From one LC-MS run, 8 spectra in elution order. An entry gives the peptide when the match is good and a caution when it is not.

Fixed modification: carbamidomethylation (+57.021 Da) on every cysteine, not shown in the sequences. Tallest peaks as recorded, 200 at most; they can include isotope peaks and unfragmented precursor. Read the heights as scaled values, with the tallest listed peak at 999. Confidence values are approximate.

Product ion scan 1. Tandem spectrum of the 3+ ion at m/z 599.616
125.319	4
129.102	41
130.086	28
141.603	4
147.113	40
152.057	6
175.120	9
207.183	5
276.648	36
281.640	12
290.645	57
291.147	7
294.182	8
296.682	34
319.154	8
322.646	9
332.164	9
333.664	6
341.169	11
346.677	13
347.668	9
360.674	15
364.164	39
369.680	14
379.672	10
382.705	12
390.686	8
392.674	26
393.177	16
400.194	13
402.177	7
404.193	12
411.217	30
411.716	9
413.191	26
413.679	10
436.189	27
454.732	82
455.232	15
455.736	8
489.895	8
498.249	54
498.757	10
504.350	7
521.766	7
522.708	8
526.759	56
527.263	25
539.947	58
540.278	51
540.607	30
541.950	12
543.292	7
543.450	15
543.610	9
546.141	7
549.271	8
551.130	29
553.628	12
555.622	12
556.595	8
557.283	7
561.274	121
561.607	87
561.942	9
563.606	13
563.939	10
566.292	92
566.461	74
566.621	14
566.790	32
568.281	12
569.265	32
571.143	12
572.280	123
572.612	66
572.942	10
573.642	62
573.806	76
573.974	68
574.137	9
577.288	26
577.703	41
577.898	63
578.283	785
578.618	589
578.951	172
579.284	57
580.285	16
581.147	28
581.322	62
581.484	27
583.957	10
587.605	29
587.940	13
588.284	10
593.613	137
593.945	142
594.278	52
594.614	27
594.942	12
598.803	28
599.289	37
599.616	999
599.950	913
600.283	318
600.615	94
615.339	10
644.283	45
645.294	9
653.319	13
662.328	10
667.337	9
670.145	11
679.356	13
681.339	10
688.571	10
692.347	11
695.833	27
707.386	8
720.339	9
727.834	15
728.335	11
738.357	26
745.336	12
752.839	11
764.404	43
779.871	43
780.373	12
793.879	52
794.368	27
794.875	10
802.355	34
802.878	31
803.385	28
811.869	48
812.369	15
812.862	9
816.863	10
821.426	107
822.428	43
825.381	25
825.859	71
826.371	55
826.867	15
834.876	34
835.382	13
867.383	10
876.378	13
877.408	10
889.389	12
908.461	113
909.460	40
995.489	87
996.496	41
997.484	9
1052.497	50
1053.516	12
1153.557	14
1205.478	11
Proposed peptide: no peptide assigned

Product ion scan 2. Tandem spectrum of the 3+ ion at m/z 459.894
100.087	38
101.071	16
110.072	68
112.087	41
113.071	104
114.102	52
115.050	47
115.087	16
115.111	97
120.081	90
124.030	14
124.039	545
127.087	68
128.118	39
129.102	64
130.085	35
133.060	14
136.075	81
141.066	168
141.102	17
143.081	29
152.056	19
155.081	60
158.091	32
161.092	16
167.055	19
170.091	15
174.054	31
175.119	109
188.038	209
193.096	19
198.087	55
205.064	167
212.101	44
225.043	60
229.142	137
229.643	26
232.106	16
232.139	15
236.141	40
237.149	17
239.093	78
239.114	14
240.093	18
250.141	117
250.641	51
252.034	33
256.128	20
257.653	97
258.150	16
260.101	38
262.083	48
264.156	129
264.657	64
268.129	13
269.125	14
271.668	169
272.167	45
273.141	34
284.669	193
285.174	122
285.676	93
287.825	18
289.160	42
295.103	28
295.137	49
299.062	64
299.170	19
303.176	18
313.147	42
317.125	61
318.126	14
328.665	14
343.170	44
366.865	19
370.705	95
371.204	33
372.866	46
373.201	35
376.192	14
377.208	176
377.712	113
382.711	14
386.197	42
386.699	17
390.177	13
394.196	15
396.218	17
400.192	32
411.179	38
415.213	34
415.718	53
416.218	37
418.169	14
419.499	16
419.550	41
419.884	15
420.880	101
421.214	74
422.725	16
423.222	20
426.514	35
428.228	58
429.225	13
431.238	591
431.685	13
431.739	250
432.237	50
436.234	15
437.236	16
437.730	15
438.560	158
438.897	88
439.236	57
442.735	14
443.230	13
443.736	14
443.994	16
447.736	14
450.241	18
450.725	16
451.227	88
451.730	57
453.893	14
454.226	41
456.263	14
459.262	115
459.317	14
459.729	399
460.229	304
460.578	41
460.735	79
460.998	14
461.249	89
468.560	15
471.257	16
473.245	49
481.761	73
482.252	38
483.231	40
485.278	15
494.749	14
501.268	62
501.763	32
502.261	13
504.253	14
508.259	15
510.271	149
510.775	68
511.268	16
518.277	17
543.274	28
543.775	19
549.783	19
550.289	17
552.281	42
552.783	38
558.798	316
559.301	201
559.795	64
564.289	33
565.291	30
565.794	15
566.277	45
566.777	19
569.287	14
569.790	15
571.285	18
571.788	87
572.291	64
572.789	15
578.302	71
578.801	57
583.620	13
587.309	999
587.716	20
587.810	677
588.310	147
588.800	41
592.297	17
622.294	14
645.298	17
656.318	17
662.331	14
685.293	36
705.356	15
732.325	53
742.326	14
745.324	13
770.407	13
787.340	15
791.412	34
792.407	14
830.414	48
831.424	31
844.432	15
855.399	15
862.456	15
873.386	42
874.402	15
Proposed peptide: GM[+15.9949]GPGTPAGYGR[+28.0313]GR
Confidence in the match: favoured
Annotated peaks: R-17 immonium 112.09 | Y immonium 136.08 | b2-64 141.07 | y1-17 158.09 | y1 175.12 | b3-64 198.09 | b2 205.06 | internal GPG 212.10 | y2 232.14 | y4^2 237.15 | internal PGT 256.13 | b3 262.08 | b4-64 295.14 | y11^3 372.87 | y11^3 iso1 373.20 | y7^2 382.71 | y8-17^2 422.73 | y8^2 431.24 | y8^2 iso1 431.74 | y8^2 iso2 432.24 | p-64^3 438.56 | p-64^3 iso1 438.90 | p-64^3 iso2 439.24 | p-18^3 453.89 | y4-17 456.26 | y9-17^2 473.25 | y9^2 481.76 | y10-18^2 501.27 | y10-17^2 501.76 | y10-17^2 iso1 502.26 | y10^2 510.27 | y10^2 iso1 510.78 | y11^2 558.80 | y11^2 iso1 559.30 | y12-18^2 578.30 | y12-18^2 iso1 578.80 | y12^2 587.31 | y12^2 iso1 587.81 | y12^2 iso2 588.31 | b8 685.29

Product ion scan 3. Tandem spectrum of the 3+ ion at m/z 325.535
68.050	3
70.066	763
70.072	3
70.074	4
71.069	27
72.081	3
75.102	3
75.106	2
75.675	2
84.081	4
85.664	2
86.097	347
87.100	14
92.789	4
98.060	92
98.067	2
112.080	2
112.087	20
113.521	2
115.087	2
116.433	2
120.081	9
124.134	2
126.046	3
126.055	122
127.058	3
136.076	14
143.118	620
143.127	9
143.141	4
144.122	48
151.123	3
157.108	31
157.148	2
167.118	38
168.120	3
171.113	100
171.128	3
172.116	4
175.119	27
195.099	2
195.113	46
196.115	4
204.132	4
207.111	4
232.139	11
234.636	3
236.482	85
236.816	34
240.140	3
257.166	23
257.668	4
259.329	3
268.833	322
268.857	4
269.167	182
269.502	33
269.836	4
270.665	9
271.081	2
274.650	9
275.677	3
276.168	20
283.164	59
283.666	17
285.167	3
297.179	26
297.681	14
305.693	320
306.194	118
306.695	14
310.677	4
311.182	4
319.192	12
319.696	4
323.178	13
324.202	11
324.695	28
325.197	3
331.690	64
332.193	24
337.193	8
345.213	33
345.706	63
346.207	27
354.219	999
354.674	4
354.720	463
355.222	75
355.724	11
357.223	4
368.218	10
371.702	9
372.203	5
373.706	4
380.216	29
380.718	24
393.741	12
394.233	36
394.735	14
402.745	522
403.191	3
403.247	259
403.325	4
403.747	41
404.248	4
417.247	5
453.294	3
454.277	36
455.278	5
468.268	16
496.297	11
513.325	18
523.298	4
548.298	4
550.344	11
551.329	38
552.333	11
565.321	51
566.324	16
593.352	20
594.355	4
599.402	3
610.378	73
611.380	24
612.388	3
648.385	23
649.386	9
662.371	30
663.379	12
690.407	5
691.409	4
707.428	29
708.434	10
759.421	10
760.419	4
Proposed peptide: GLPPPPR[+28.0313]GR
Confidence in the match: probable
Annotated peaks: P immonium 70.07 | P immonium iso1 71.07 | L/I immonium 86.10 | L/I immonium iso1 87.10 | R-17 immonium 112.09 | a2 143.12 | a2 iso1 144.12 | y1-18 157.11 | internal PP-28 167.12 | internal PP-28 iso1 168.12 | b2 171.11 | b2 iso1 172.12 | y1 175.12 | internal PP 195.11 | internal PP iso1 196.12 | y2 232.14 | y6^3 236.48 | y6^3 iso1 236.82 | y4^2 257.17 | y4^2 iso1 257.67 | y7^3 268.83 | y7^3 iso1 269.17 | y7^3 iso2 269.50 | y7^3 iso3 269.84 | y5-17^2 297.18 | y5-17^2 iso1 297.68 | y5^2 305.69 | y5^2 iso1 306.19 | y5^2 iso2 306.70 | y6-17^2 345.71 | y6-17^2 iso1 346.21 | y6^2 354.22 | y6^2 iso1 354.72 | y6^2 iso2 355.22 | y6^2 iso3 355.72 | y7-17^2 394.23 | y7-17^2 iso1 394.74 | y7^2 402.75 | y7^2 iso1 403.25 | y7^2 iso2 403.75 | y7^2 iso3 404.25 | y4-17 496.30 | y4 513.33 | y5-17 593.35 | y5-17 iso1 594.36 | y5 610.38 | y5 iso1 611.38 | y5 iso2 612.39 | y6-17 690.41 | y6 707.43 | y6 iso1 708.43

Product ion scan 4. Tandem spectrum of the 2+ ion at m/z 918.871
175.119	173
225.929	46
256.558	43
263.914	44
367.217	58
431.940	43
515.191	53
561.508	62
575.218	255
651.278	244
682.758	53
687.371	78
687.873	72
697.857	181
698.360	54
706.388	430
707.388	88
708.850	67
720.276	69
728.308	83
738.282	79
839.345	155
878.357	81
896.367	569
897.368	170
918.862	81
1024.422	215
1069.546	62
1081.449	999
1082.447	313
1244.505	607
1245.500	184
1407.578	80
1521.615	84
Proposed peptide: GGGGSGGYYGQGGMSGGGW[+31.9898]R
Confidence in the match: outside chance
Annotated peaks: y1 175.12 | b8-18 575.22 | y6 651.28 | b9-18 738.28 | y8 839.35 | y9-18 878.36 | y9 896.37 | y9 iso1 897.37 | y10 1024.42 | y11 1081.45 | y11 iso1 1082.45 | y12 1244.51 | y12 iso1 1245.50 | y13 1407.58 | y15 1521.62

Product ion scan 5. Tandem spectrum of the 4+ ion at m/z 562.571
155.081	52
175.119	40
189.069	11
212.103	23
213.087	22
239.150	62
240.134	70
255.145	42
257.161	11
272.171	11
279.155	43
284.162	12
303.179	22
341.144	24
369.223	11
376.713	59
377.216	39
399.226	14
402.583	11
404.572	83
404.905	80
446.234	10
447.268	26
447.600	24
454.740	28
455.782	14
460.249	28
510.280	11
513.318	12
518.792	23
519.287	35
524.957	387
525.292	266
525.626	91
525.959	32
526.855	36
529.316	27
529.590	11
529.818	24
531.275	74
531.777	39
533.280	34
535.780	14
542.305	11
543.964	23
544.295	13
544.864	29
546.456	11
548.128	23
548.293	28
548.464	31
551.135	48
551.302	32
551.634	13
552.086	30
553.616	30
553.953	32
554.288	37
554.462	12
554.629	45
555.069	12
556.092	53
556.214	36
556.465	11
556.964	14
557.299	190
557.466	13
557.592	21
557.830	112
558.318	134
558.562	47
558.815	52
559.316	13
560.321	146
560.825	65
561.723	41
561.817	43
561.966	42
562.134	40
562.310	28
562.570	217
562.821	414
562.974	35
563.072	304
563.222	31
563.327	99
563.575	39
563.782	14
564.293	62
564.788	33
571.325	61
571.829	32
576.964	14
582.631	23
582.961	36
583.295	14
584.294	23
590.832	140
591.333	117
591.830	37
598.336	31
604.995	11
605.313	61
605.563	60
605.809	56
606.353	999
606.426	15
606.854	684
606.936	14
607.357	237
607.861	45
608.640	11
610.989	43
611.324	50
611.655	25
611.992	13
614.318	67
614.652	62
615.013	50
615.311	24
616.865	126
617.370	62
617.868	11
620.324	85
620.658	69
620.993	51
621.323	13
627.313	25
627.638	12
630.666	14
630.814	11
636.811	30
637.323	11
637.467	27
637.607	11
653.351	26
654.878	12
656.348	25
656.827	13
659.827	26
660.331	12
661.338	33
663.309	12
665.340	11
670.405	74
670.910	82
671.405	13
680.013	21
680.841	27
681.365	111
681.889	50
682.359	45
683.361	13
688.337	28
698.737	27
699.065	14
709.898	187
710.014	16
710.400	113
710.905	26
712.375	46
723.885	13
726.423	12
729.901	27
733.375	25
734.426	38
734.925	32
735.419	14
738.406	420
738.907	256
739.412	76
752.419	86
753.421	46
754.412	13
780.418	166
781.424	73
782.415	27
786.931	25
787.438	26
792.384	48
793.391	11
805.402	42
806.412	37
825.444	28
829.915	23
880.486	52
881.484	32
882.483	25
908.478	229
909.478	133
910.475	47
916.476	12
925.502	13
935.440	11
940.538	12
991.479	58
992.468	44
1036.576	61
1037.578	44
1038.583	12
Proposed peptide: GPPR[+28.0313]GGMVQKPGFGVGR[+28.0313]GLAPR
Confidence in the match: outside chance
Annotated peaks: b2 155.08 | y1 175.12 | y2-17 255.15 | y5^2 257.16 | y2 272.17 | y7-17^2 369.22 | y12^3 404.57 | y12^3 iso1 404.91 | b9-17^2 446.23 | y13^3 447.27 | y13^3 iso1 447.60 | b9^2 454.74 | y9^2 455.78 | b10-17^2 510.28 | y5 513.32 | b10^2 518.79 | y10^2 529.32 | y10^2 iso1 529.82 | b6-17 533.28 | y11^2 557.83 | p-17^4 558.32 | p^4 562.57 | p^4 iso1 562.82 | p^4 iso2 563.07 | p^4 iso3 563.33 | y12^2 606.35 | y12^2 iso1 606.85 | y12^2 iso2 607.36 | y12^2 iso3 607.86 | y13^2 670.41 | y13^2 iso1 670.91 | y14^2 734.43 | y14^2 iso1 734.93 | b15-18^2 738.41 | b15-18^2 iso1 738.91 | b15-18^2 iso2 739.41 | a8 752.42 | a8 iso1 753.42 | b8 780.42 | b8 iso1 781.42 | a9 880.49 | a9 iso1 881.48 | a9 iso2 882.48 | b9 908.48 | b9 iso1 909.48 | b9 iso2 910.48 | b10 1036.58 | b10 iso1 1037.58 | b10 iso2 1038.58

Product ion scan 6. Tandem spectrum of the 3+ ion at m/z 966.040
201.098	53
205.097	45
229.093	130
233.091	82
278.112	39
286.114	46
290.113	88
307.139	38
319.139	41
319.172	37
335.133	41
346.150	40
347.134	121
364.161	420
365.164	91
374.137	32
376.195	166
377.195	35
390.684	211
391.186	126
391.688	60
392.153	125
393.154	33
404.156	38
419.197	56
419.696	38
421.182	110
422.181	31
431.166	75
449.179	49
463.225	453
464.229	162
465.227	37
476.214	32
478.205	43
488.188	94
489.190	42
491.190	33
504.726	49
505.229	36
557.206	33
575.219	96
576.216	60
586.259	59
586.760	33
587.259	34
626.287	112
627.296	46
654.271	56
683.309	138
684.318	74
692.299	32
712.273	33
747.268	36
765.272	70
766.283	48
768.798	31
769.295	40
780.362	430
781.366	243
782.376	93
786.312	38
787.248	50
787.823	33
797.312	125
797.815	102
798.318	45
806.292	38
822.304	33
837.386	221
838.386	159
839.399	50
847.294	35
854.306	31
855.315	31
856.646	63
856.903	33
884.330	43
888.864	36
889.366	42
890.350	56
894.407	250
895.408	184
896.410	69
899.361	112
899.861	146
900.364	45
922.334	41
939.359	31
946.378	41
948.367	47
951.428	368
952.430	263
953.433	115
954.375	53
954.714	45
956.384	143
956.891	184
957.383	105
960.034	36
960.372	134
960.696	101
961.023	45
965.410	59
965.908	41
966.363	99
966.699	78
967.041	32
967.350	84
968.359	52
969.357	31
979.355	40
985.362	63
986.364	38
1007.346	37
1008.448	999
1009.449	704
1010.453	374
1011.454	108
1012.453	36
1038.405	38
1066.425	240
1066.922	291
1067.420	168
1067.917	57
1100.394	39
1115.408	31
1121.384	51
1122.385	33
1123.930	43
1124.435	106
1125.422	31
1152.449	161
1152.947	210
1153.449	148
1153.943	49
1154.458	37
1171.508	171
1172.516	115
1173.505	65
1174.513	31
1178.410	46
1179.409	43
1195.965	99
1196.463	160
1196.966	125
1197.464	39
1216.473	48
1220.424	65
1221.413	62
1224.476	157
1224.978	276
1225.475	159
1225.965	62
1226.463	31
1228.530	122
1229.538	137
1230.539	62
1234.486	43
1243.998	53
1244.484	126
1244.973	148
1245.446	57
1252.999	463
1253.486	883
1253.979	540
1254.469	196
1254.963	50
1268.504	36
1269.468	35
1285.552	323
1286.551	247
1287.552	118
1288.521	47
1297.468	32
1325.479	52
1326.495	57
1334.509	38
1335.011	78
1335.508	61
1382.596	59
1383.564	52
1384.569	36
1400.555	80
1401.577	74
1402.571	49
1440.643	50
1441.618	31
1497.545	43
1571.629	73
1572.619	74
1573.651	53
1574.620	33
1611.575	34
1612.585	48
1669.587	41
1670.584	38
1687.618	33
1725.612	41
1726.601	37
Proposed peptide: none found

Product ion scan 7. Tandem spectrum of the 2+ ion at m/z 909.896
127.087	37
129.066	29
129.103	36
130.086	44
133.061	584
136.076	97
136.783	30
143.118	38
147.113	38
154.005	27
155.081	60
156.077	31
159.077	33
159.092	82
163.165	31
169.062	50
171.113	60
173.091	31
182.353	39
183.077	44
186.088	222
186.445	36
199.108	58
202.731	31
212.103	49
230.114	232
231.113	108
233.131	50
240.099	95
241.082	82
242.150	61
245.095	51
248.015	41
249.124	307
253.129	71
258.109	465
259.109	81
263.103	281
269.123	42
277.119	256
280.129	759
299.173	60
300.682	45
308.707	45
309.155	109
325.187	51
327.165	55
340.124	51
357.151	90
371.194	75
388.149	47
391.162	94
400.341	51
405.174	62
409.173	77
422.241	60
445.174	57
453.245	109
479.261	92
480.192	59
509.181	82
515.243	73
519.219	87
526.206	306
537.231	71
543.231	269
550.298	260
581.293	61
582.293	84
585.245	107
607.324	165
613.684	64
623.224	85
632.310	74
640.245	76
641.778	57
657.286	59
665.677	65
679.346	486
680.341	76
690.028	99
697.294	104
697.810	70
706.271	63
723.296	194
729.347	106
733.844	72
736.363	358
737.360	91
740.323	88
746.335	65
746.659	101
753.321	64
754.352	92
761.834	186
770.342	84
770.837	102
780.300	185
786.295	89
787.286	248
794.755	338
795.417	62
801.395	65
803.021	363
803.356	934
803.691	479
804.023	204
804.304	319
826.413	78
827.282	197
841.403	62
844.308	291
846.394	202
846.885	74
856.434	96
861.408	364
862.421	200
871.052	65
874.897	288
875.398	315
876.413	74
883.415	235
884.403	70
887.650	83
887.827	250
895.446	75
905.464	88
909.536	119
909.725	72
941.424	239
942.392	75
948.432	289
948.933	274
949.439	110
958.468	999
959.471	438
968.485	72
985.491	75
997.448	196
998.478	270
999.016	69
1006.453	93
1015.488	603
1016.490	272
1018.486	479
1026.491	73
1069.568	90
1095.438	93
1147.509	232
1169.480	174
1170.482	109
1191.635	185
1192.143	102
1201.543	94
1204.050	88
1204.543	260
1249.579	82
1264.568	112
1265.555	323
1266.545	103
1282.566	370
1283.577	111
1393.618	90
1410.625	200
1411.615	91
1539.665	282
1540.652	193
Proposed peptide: GQGNWNM[+15.9949]GPPGGLQEFN
Confidence in the match: secure
Annotated peaks: y1 133.06 | W immonium 159.09 | b2-17 169.06 | b2 186.09 | internal PGG 212.10 | y2-17 263.10 | y2 280.13 | internal GLQ 299.17 | internal GPPG 309.16 | internal PGGL 325.19 | b4-17 340.12 | b4 357.15 | internal LQE 371.19 | y3-18 391.16 | internal QEF 405.17 | y3 409.17 | internal PPGGL 422.24 | internal PGGLQ 453.25 | y4-18 519.22 | b5-17 526.21 | y4 537.23 | b5 543.23 | internal PPGGLQ 550.30 | internal PGGLQE 582.29 | y5-18 632.31 | b6-17 640.25 | b7-18 786.30 | b7-17 787.29 | b7 804.30 | b8-17 844.31 | y8 861.41 | y9 958.47 | y9 iso1 959.47 | y10 1015.49 | y10 iso1 1016.49 | b11-17 1095.44 | b12 1169.48 | b12 iso1 1170.48 | b13 1282.57 | b13 iso1 1283.58 | b14 1410.63 | b15 1539.67

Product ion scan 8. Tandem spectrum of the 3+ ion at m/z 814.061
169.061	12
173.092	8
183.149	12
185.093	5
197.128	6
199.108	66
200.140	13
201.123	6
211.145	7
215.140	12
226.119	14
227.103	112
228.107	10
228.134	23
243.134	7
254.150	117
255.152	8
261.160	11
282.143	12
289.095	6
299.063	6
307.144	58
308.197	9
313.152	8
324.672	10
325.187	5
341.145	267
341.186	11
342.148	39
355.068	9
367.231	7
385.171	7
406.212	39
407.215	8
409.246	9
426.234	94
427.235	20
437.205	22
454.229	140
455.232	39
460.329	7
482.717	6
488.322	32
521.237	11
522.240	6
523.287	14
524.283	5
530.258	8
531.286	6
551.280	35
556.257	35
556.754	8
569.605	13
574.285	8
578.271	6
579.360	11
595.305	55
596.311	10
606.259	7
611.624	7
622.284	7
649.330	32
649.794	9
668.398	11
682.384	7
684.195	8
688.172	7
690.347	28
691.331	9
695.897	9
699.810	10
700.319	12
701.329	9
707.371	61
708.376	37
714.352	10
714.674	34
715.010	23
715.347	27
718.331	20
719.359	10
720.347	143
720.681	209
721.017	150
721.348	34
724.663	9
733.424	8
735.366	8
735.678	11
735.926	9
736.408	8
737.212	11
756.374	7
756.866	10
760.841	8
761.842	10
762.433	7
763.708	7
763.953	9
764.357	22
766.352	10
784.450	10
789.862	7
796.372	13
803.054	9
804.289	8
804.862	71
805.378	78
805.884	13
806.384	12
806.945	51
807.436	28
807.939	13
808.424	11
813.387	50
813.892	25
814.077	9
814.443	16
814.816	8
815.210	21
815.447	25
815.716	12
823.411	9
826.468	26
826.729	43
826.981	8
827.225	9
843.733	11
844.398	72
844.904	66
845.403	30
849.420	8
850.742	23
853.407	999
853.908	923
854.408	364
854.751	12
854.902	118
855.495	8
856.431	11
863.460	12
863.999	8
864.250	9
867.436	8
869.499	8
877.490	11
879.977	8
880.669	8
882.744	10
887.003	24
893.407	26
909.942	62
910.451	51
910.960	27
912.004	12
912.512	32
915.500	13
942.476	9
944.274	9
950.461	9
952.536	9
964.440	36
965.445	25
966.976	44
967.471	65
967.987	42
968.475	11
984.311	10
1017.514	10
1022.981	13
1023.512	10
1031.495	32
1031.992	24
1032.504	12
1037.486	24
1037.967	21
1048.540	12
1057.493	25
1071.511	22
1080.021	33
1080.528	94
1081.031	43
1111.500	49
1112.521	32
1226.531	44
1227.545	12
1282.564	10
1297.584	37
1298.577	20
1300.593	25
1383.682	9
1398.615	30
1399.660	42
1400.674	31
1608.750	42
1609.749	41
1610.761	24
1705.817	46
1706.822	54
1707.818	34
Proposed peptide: D[-18.0106]AIPENLPPLTADFAEDKDVCK
Confidence in the match: probable
Annotated peaks: b2 169.06 | internal TA 173.09 | internal IP-28 183.15 | internal LT-18 197.13 | internal PE-28 199.11 | internal NL-28 200.14 | internal IP 211.15 | internal LT 215.14 | internal PE 227.10 | internal PE iso1 228.11 | internal NL 228.13 | a3 254.15 | a3 iso1 255.15 | b3 282.14 | y2 307.14 | internal LPP 308.20 | internal NLP 325.19 | internal PEN 341.15 | internal PEN iso1 342.15 | y3 406.21 | y3 iso1 407.22 | internal PPLT 409.25 | internal IPEN 454.23 | internal IPEN iso1 455.23 | y8^2 482.72 | y4 521.24 | y4 iso1 522.24 | internal PENLP 551.28 | y9^2 556.26 | y9^2 iso1 556.75 | internal PPLTAD 595.31 | internal PPLTAD iso1 596.31 | b6 622.28 | y5 649.33 | y12^2 699.81 | a7 707.37 | a7 iso1 708.38 | b7-17 718.33 | y19^3 720.35 | y19^3 iso1 720.68 | y19^3 iso2 721.02 | y19^3 iso3 721.35 | b7 735.37 | y6 764.36 | y14-17^2 796.37 | y15-18^2 844.40 | y15-18^2 iso1 844.90 | y15-18^2 iso2 845.40 | y15^2 853.41 | y15^2 iso1 853.91 | y15^2 iso2 854.41 | y7 893.41 | y16^2 909.94 | y16^2 iso1 910.45 | y16^2 iso2 910.96 | y8 964.44 | y8 iso1 965.45 | y17^2 966.98 | y17^2 iso1 967.47 | y18-17^2 1022.98 | y18^2 1031.50 | y18^2 iso1 1031.99 | y19-17^2 1071.51 | y19^2 1080.02 | y9 1111.50 | y10 1226.53 | y11 1297.58 | y11 iso1 1298.58 | y12 1398.62 | y14 1608.75 | y14 iso1 1609.75 | y14 iso2 1610.76 | y15 1705.82 | y15 iso1 1706.82 | y15 iso2 1707.82

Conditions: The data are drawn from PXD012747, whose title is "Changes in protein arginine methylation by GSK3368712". Taxon: Homo sapiens. Proteolytic enzyme: trypsin. Fragmentation | HCD.